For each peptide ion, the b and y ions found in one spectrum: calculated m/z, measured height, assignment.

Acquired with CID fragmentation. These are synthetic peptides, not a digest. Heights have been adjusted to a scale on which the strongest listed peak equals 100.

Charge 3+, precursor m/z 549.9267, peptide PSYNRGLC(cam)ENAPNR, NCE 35
175.119   1 y1
185.092   4 b2
309.653   2 b5^2+
386.215   23 y3
394.706   4 b7^2+
430.688   5 y7^2+
457.252   13 y4
462.198   2 b4
474.721   8 b8^2+
487.230   1 y8^2+
515.740   2 y9^2+
539.243   10 b9^2+
571.295   16 y5
593.791   4 y10^2+
596.264   12 b10^2+
618.299   7 b5
631.783   8 b11^2+
650.812   9 y11^2+
675.321   1 b6
680.309   2 b12^2+
700.337   10 y6
732.344   81 y12^2+
737.331   2 b13^2+
775.860   100 y13^2+
788.405   7 b7
860.368   6 y7
1077.478   1 b9

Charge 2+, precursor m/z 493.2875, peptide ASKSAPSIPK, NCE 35
147.113   3 y1
159.076   1 b2
244.166   68 y2
287.171   10 b3
357.250   4 y3
374.203   10 b4
414.253   46 y8^2+
420.235   5 b9^2+
444.282   3 y4
445.241   14 b5
457.769   21 y9^2+
541.334   31 y5
542.293   13 b6
612.372   30 y6
629.325   2 b7
699.404   100 y7
742.409   47 b8
827.499   5 y8
839.462   2 b9

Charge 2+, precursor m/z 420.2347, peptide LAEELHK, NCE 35
147.113   7 y1
185.128   34 b2
284.172   6 y2
314.171   5 b3
328.174   8 y5^2+
363.693   24 y6^2+
397.256   10 y3
443.214   4 b4
526.298   16 y4
556.298   3 b5
655.341   100 y5
693.357   17 b6
726.378   34 y6

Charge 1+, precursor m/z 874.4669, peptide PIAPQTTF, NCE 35
496.240   2 y4
507.293   5 b5
593.293   100 y5
608.340   10 b6
664.330   30 y6
709.388   19 b7

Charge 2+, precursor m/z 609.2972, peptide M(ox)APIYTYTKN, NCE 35
219.080   16 b2
261.156   5 y2
316.133   2 b3
362.203   4 y3
395.193   2 y6^2+
429.217   10 b4
451.735   2 y7^2+
500.261   39 y8^2+
525.267   10 y4
535.779   11 y9^2+
543.270   6 b9^2+
592.280   27 b5
626.314   14 y5
693.328   11 b6
789.378   24 y6
856.391   5 b7
902.462   3 y7
957.439   11 b8
999.515   100 y8
1070.552   8 y9
1085.534   7 b9

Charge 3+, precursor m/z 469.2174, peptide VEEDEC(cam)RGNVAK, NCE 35
229.118   12 b2
402.711   7 y7^2+
524.746   9 y9^2+
589.267   100 y10^2+
644.384   5 y6
653.788   32 y11^2+